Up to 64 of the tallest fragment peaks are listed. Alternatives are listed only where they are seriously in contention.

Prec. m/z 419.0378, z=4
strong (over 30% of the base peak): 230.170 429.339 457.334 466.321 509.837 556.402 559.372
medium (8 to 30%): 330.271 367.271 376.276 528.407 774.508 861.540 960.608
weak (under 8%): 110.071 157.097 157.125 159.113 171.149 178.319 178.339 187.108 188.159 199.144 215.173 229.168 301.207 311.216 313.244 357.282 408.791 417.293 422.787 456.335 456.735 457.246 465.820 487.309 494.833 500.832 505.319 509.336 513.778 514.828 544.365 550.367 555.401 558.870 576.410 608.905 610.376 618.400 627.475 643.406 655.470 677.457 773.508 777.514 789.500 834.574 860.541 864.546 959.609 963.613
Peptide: K(tmt)VVVSPTK(tmt)K(tmt)
Estimated probability: 95%
Modified residues: a TMT 6/10/11-plex tag on K1, a TMT 6/10/11-plex tag on K8 and a TMT 6/10/11-plex tag on K9
Intensity explained: 75%
Organism: Homo sapiens
Observed mass: 1672.122 Da
Fragment matches: 159.113: int VS-28 | 171.149: int VV-28 | 187.108: int VS | 199.144: int VV | 229.168: b2^2+ | 230.170: cleaved tag | 311.216: y4^3+ | 330.271: a1 | 367.271: y2^2+ | 376.276: y1 | 408.791: y3-18^2+ | 429.339: a2 | 457.334: b2 | 466.321: y4^2+ | 500.832: y5-18^2+ | 509.837: y5^2+ | 528.407: a3 | 550.367: y6-18^2+ | 556.402: b3 | 559.372: y6^2+ | 608.905: y7^2+ | 627.475: a4 | 655.470: b4 | 834.574: y3

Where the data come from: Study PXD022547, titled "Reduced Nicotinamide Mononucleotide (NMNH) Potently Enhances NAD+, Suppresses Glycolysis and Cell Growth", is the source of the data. The biological material was derived from Homo sapiens. Experimental condition: material: cultured cells. For digestion, trypsin was used. Spectra were recorded on Orbitrap Fusion Lumos using HCD fragmentation.